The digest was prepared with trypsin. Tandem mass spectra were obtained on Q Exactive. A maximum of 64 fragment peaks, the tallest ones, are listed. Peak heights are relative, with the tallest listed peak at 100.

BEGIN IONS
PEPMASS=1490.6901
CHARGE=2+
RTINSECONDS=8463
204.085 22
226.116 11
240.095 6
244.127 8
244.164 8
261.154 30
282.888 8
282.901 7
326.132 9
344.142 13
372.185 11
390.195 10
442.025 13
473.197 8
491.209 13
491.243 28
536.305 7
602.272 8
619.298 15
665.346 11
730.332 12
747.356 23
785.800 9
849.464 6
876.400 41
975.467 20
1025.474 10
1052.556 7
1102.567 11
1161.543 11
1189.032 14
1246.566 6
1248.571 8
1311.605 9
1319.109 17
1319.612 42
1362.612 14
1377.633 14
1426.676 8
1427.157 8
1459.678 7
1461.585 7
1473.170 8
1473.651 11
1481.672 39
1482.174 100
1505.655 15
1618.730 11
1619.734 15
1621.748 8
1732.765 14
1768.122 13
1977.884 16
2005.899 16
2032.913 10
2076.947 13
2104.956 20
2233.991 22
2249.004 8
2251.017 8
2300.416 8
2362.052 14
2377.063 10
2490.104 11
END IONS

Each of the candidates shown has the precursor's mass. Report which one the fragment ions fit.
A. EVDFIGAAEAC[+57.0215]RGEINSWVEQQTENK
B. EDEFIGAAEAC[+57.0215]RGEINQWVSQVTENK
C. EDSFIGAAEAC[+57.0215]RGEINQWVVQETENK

Chosen: A (EVDFIGAAEAC[+57.0215]RGEINSWVEQQTENK).

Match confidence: secure
Matched peaks:
244.127	y_2-NH3
261.154	y_2
326.132	b_3-H2O
344.142	b_3
372.185	y_3-H2O
390.195	y_3
473.197	b_4-H2O
491.209	b_4
491.243	y_4
602.272	y_5-NH3
619.298	y_5
730.332	y_6-NH3
747.356	y_6
876.400	y_7
975.467	y_8
1161.543	y_9
1189.032	y_21++
1248.571	y_10
1319.109	y_23++
1319.612	y_23++ M+1
1362.612	y_11
1481.672	p-H2O++
1482.174	p-NH3++
1505.655	b_14
1618.730	b_15
1619.734	b_15 M+1
1732.765	b_16
1977.884	y_16
2005.899	b_18
2104.956	b_19
2233.991	b_20
2249.004	y_19
2362.052	b_21
2377.063	y_21
2490.104	b_22